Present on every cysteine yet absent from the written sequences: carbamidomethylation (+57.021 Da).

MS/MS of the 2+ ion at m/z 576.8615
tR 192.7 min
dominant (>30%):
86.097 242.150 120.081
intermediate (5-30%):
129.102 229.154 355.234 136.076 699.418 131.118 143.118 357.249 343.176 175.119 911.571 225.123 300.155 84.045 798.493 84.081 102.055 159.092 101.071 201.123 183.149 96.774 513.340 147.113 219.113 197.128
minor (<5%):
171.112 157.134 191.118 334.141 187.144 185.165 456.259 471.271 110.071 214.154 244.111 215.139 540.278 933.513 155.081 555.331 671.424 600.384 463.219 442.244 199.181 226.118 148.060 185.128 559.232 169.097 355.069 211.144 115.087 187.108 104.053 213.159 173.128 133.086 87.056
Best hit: LQLVWGVKPL, very high
Elemental formula: C57H93N13O12
Explained intensity: 54%
Cleavages seen: 6 of 9
Peptide ends: one end was not made by the enzyme
Order not shown by the fragments: L1-Q2, G6-V7, P9-L10
Peaks accounted for: immonium Q-17 84.045; immonium K-17 84.081; immonium L/I 86.097; immonium Q 101.071; immonium W 159.092; internal LV-28 185.165; y2-18 211.144; internal LV 213.159; a2 214.154; b2-17 225.123; y2 229.154; b2 242.150; internal VWG 343.176; b3 355.234; y3 357.249; internal VWGV 442.244; internal LVWG 456.259; internal WGVK 471.271; y5 513.340; y6 699.418; y7 798.493; y8 911.571

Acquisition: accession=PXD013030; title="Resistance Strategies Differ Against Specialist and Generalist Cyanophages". Experimental condition: organism: Synechococcus; treatment: cyanophage infection. Digest: trypsin. Fragmentation: HCD; instrument: Q Exactive.